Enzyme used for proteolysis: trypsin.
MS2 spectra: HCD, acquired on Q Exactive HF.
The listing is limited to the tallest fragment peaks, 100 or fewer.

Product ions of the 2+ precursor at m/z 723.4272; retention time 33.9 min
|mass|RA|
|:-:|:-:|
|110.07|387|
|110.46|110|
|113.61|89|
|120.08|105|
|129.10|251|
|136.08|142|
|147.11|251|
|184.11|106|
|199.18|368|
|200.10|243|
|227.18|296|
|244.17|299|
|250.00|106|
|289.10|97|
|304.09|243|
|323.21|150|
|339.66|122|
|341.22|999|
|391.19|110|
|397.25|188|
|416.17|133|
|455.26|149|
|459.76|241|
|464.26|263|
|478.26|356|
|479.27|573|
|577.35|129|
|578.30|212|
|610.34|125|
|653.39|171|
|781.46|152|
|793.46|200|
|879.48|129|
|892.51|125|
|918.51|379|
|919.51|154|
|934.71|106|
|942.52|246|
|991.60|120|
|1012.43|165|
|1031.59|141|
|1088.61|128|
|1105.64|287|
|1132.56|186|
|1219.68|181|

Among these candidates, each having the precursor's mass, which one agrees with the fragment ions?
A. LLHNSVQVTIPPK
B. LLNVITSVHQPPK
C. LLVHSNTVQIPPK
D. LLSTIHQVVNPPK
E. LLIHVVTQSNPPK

Option D, LLSTIHQVVNPPK. Matching the b and y ions to the spectrum gives 7 for A, 7 for B, 7 for C, 16 for D and 9 for E.

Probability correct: 0.99
Peak annotations: 110.07: Imm-H, 129.10: y1-H2O, 147.11: y1, 199.18: a2, 227.18: b2, 244.17: y2, 323.21: y3-H2O, 341.22: y3, 397.25: b4-H2O, 455.26: y4, 459.76: y8++, 464.26: int HQVV, 610.34: y11++, 653.39: y6, 781.46: y7, 793.46: b7, 892.51: b8, 918.51: y8, 991.60: b9, 1031.59: y9, 1088.61: b10-NH3, 1105.64: b10, 1219.68: y11